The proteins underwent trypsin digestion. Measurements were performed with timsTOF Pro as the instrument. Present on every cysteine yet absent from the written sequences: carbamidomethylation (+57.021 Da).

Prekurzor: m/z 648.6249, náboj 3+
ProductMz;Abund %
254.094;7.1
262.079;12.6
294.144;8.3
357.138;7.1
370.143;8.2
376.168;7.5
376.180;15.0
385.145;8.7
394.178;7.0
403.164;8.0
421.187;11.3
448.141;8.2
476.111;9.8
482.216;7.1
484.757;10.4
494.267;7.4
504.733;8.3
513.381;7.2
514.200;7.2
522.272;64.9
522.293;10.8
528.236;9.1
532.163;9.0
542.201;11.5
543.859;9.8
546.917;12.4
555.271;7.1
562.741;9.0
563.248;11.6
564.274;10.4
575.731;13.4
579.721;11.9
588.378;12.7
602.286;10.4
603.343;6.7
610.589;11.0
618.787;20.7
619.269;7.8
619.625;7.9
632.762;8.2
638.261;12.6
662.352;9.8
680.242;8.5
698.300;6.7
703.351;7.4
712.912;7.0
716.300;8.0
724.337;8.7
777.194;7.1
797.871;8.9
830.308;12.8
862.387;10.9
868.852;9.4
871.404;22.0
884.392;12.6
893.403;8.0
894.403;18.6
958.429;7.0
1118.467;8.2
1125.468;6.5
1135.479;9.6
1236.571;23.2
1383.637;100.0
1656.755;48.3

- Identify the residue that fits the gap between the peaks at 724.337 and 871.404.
  Spacing 147.067 -> phenylalanine (F), residue mass 147.068.

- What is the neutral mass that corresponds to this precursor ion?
  It is 1942.853 Da, since (m/z − 1.00728) × 3 gives that value.

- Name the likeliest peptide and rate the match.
  SAECIFLDHFSDPMFK, probability 99%

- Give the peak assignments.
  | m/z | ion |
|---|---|
| 522.272 | y4 |
| 724.337 | y6 |
| 871.404 | y7 |
| 504.733 | y8(2+) |
| 1236.571 | y10 |
| 618.787 | y10(2+) |
| 1383.637 | y11 |
| 1656.755 | y13 |
| 893.403 | y14(2+) |
| 448.141 | b4 |
| 884.392 | y14-H2O(2+) |
| 528.236 | b9-H2O(2+) |
| 376.168 | int(PMF) |
| 403.164 | int(ECI) |
| 421.187 | int(CIF) |

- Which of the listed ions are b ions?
  b4.

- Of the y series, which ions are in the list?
  y4, y6, y7, y8, y10, y11, y13 and y14.

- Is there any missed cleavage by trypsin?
  Missed cleavages: none.